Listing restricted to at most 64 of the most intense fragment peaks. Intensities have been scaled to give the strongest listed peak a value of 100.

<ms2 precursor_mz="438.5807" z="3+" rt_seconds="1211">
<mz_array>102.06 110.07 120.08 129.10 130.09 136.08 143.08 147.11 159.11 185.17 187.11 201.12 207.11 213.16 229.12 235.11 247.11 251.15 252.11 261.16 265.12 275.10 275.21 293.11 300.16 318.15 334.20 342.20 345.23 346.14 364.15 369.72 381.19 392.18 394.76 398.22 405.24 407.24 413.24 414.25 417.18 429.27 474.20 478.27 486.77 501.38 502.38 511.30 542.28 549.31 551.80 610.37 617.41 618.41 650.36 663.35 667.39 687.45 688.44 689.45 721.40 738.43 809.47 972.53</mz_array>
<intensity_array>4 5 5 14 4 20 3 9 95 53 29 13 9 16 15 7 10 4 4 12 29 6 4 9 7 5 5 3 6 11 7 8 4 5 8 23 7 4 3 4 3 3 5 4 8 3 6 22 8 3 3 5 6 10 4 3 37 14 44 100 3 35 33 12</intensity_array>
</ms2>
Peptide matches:
1. IVEYAAGVLHNK | 0.99
Formula: C60H96N16O17 | Error: +4.8 ppm | Order not shown by the fragments: I1-V2
Interpreted peaks: 147.11 y1, 261.16 y2, 398.22 y3, 511.30 y4, 610.37 y5, 667.39 y6, 334.20 y6^2, 738.43 y7, 369.72 y7^2, 809.47 y8, 405.24 y8^2, 972.53 y9, 486.77 y9^2, 213.16 b2, 342.20 b3, 129.10 y1-18, 130.09 y1-17, 381.19 y3-17, 650.36 y6-17, 721.40 y7-17, 542.28 y10-18^2, 185.17 a2, 346.14 internal EYA-18, 364.15 internal EYA, 392.18 internal VEY, 407.24 internal GVLH, 102.06 imm(E), 110.07 imm(H), 136.08 imm(Y)

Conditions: The specimen is from Desulfofundulus sp. TPOSR. Recorded for this sample: strain: TPOSR (DSM 110707); genome: GCF_011393055.1; material: cells; treatment: lactate (20 mM) as electron donor; time: mid-exponential phase. The proteins were cleaved with trypsin. Peptides were fragmented with HCD and the spectra were recorded on Orbitrap Exploris 480.